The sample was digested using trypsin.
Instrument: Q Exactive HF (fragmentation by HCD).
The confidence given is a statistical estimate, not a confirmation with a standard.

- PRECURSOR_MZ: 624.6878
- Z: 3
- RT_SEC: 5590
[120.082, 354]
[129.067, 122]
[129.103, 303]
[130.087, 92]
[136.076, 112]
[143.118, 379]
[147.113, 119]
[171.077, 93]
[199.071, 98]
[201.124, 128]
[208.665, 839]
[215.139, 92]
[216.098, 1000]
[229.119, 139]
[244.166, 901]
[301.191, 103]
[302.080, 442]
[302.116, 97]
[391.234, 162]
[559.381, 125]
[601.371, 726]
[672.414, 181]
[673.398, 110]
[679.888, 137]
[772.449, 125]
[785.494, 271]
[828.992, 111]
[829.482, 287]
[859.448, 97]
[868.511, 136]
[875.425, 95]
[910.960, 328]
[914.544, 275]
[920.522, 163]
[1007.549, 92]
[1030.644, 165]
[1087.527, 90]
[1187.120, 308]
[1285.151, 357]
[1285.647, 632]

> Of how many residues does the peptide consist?
Residue count: 17.

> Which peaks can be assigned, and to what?
y1 +K at 147.113 | y2 +P at 244.166 | y3 +F at 391.234 | y5 +PL at 601.371 | y5(2+) at 301.191 | y6 +A at 672.414 | y7 +L at 785.494 | y8 +E at 914.544 | y14(2+) at 772.449 | y15(2+) +L at 828.992 | b2 +TN at 216.098 | b8 at 859.448 | y1-H2O at 129.103 | y1-NH3 at 130.087 | b2-NH3 at 199.071 | int(VE-CO) at 201.124 | int(LT) at 215.139 | int(VE) at 229.119 | immonium F at 120.082

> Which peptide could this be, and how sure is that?
TNLTSDKVVELAPLFPK, high, 99%

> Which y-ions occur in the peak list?
y1, y2, y3, y5, y6, y7, y8, y14 and y15.

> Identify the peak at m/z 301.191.
m/z 301.191 is identified as y5(2+), representing the last 5 residues (PLFPK), charge 2+.